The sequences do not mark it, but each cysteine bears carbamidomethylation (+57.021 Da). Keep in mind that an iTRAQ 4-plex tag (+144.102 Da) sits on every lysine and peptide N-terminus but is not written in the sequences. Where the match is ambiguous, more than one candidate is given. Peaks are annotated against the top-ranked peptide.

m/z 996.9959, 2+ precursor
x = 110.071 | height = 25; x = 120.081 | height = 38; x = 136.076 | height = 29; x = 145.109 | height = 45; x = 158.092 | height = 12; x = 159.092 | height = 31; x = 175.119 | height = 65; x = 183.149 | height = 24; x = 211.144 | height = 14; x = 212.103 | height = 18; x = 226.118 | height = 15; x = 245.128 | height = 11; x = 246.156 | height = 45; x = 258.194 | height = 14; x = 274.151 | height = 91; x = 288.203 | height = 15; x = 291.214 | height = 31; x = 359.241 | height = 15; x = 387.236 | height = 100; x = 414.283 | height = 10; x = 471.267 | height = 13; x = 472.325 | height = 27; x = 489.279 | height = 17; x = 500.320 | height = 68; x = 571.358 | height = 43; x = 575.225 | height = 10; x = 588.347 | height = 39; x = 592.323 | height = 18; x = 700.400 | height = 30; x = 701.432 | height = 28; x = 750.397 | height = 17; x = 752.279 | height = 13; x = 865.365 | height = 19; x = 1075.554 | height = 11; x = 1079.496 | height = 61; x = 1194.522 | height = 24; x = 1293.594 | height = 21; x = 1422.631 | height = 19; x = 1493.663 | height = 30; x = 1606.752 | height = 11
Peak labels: 175.119 is y1, 752.279 is y5, 865.365 is y6, 1079.496 is y8, 1194.522 is y9, 1293.594 is y10, 1422.631 is y11, 1493.663 is y12, 1606.752 is y13, 274.151 is b1, 387.236 is b2, 500.320 is b3, 571.358 is b4, 700.400 is b5, 158.092 is y1-NH3, 575.225 is y4-NH3, 246.156 is a1, 359.241 is a2, 472.325 is a3, 145.109 is tag ion
Interpretation: ELLAEVDTILCCQER
Probability: 0.99
Mods: only the fixed ones
Cleavages seen: 10 of 14
From protein: Tektin-3 (Tekt3, Q6X6Z7)
Position in protein: 218-232
Taxon: Mus musculus
Neutral mass: 1991.977 Da
Order not shown by the fragments: T8-I9, C11-E14

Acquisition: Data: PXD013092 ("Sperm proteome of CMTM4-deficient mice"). Source species: Mus musculus. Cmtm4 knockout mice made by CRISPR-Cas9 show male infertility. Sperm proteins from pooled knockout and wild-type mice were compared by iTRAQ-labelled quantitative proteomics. Conditions of this sample: material: sperm; itraq mix: Cmtm4 knockout and wild type. The proteins had been digested by trypsin. Data were collected on Q Exactive.